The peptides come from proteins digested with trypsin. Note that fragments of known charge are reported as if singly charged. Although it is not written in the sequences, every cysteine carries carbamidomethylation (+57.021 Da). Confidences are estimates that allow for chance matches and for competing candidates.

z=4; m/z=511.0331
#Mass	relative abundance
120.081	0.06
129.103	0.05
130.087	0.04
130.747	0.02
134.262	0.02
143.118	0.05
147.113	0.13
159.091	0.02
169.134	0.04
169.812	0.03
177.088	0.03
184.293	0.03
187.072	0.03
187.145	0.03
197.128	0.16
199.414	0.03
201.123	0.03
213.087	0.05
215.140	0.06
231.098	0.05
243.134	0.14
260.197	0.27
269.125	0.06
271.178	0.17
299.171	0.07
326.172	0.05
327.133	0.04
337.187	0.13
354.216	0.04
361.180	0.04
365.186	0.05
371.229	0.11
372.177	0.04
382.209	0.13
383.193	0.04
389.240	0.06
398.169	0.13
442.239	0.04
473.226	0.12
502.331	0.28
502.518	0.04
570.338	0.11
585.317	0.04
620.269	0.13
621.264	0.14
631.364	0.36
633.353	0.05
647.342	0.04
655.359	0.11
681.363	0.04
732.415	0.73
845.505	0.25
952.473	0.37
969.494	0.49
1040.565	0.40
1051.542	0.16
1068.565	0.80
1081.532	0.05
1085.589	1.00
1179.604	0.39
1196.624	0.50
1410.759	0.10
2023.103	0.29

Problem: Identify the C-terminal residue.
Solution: Lysine, written K.

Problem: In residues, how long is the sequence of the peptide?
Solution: 18 residues.

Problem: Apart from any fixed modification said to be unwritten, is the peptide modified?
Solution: No modifications to list.

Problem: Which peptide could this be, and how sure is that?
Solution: VRGEKPGMNVQLTEIEIK, 99%

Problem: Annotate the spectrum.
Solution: 120.081 -> b2-NH3(2+); 129.103 -> y1-H2O; 130.087 -> y1-NH3; 147.113 -> y1; 187.072 -> internal GE; 187.145 -> internal LT-CO; 197.128 -> internal LT-H2O; 213.087 -> internal TE-H2O; 215.140 -> internal LT; 231.098 -> internal TE; 243.134 -> internal EI; 260.197 -> y2; 371.229 -> y3-H2O; 372.177 -> internal EIE; 389.240 -> y3; 442.239 -> b4; 473.226 -> internal TEIE; 502.331 -> y4; 570.338 -> b5; 631.364 -> y5; 655.359 -> b12(2+); 732.415 -> y6; 845.505 -> y7; 952.473 -> b9-NH3; 969.494 -> b9; 1040.565 -> a10; 1051.542 -> b10-NH3; 1068.565 -> b10; 1179.604 -> b11-NH3; 1196.624 -> b11; 1410.759 -> b13

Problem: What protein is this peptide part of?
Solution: Serine/threonine-protein phosphatase (LOC118274918, A0A9R0DCY4, Spodoptera frugiperda), residues 21 to 38; the same sequence is also encoded elsewhere (other genes: 3).

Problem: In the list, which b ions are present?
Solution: b4, b5, b9, b10, b11, b12 and b13.

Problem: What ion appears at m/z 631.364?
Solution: That's y5 at m/z 631.364, in other words the last 5 residues (EIEIK), charge 1+.